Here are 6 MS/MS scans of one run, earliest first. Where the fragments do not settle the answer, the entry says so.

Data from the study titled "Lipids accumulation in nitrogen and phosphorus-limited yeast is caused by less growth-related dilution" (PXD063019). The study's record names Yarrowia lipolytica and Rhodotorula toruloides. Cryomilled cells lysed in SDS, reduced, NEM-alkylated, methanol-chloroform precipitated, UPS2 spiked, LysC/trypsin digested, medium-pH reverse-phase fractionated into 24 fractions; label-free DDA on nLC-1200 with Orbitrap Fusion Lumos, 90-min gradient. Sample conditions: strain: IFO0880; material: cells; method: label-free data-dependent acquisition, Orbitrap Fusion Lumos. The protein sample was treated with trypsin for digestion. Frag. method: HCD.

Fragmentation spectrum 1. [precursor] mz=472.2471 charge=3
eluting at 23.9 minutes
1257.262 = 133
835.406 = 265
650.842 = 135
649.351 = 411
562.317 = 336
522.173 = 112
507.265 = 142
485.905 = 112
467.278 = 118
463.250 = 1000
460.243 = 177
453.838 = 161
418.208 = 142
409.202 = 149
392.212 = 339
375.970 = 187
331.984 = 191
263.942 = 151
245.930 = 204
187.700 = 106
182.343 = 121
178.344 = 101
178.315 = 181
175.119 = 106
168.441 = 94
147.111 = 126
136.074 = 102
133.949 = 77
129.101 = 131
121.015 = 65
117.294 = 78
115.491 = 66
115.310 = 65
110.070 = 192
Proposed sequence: NALHAASTSVASASK - 98%
Chemical formula: C58H99N19O22
Peak annotations:
H immonium 110.07
y1-H2O+ 129.10
y1+ 147.11
y4+ 392.21
b9-H2O++ 418.21
y5+ 463.25
b5+ 507.27
y6+ 562.32
y7+ 649.35
y14++ 650.84
b9-H2O+ 835.41

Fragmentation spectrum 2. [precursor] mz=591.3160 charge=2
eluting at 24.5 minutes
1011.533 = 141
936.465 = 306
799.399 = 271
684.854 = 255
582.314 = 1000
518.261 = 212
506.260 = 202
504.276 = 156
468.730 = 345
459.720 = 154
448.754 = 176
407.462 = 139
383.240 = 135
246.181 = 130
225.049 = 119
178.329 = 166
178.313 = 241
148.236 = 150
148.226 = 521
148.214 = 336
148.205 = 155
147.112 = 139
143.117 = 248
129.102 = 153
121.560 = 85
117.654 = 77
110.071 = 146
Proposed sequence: DAENLKQHVK - 30%
Peak annotations:
H immonium 110.07
y1-H2O+ 129.10
y1+ 147.11
y2+ 246.18
y3+ 383.24
b8-H2O++ 459.72
b8++ 468.73
b9++ 518.26
precursor-H2O++ 582.31
b7+ 799.40
b8+ 936.47

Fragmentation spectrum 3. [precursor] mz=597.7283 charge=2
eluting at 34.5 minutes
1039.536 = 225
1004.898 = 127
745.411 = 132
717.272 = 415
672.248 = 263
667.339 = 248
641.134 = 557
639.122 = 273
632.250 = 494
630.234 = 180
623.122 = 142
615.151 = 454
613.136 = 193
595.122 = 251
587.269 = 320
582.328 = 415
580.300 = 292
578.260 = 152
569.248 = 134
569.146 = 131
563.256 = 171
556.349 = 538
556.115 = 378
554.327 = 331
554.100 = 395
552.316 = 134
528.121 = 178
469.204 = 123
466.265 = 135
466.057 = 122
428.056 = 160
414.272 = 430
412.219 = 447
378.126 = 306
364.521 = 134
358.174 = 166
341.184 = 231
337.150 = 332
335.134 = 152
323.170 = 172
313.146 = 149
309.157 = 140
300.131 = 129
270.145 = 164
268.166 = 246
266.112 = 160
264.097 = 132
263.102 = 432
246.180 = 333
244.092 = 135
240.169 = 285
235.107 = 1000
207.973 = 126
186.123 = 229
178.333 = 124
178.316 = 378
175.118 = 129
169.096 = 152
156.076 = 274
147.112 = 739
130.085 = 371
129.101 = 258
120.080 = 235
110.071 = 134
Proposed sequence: unidentified

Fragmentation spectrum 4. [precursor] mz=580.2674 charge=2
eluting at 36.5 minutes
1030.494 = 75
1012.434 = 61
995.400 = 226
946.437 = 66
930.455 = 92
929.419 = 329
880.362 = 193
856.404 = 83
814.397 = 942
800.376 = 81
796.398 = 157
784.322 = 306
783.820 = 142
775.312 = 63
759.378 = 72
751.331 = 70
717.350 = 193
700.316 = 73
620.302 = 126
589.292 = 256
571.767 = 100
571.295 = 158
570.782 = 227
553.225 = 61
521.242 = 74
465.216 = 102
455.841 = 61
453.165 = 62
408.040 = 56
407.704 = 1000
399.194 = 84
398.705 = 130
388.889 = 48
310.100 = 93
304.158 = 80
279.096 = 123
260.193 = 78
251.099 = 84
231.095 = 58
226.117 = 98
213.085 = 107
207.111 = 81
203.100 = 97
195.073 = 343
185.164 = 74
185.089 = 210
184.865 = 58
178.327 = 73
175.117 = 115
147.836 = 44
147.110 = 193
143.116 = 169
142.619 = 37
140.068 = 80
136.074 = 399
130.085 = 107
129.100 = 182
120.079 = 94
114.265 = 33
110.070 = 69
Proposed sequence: ETDPQC[+125.0477]TLK - 99%
Chemical formula: C48H78N12O19S
Peak annotations:
y1-H2O+ 129.10
y1-NH3+ 130.09
y1+ 147.11
a2+ 203.10
b2-H2O+ 213.09
internal-PQ 226.12
b2+ 231.10
y2+ 260.19
y6-NH3++ 399.19
y6++ 407.70
y7++ 465.22
y4+ 589.29
y5-NH3+ 700.32
y5+ 717.35
y6+ 814.40
y7+ 929.42
b8-H2O+ 995.40

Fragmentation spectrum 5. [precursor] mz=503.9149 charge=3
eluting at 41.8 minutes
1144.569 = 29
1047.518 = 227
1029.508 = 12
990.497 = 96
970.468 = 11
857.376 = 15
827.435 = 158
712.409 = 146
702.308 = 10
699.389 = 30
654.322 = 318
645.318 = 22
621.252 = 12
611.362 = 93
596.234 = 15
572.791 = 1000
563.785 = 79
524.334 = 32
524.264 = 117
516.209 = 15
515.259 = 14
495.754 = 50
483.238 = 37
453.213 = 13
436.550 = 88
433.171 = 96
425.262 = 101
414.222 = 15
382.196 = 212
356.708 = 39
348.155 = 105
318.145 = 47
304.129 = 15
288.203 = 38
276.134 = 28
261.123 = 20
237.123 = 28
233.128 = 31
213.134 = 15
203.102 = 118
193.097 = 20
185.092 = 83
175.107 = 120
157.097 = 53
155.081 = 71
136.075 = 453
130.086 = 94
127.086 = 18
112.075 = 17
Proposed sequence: TTYPGYDTSVHLR - 99%
Chemical formula: C67H100N18O22
Peak annotations:
internal-PG-CO 127.09
Y immonium 136.08
internal-PG 155.08
a2+ 175.11
b2-H2O+ 185.09
b2+ 203.10
y3++ 213.13
internal-YP-CO 233.13
internal-YP 261.12
y2+ 288.20
internal-YPG 318.15
b3-H2O+ 348.16
y6++ 356.71
y10+++ 382.20
y7++ 414.22
y3+ 425.26
internal-PGYD 433.17
y11+++ 436.55
y8++ 495.75
y9-H2O++ 515.26
y9++ 524.26
y4+ 524.33
y10-H2O++ 563.79
y10++ 572.79
y5+ 611.36
internal-PGYDTS 621.25
y11-H2O++ 645.32
y11++ 654.32
y6+ 712.41
y7+ 827.44
y8+ 990.50
y9-H2O+ 1029.51
y9+ 1047.52
y10+ 1144.57

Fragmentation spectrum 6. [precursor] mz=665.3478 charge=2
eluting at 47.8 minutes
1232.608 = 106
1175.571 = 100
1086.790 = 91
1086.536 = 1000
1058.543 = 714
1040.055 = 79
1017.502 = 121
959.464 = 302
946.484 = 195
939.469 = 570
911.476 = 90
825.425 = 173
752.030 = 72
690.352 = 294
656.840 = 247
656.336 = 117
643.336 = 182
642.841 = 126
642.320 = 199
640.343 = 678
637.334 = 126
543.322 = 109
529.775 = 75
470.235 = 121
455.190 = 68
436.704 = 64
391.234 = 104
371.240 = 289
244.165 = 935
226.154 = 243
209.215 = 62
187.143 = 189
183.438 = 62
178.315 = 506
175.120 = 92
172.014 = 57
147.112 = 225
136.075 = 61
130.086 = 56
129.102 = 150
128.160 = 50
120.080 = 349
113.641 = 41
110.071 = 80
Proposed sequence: unassigned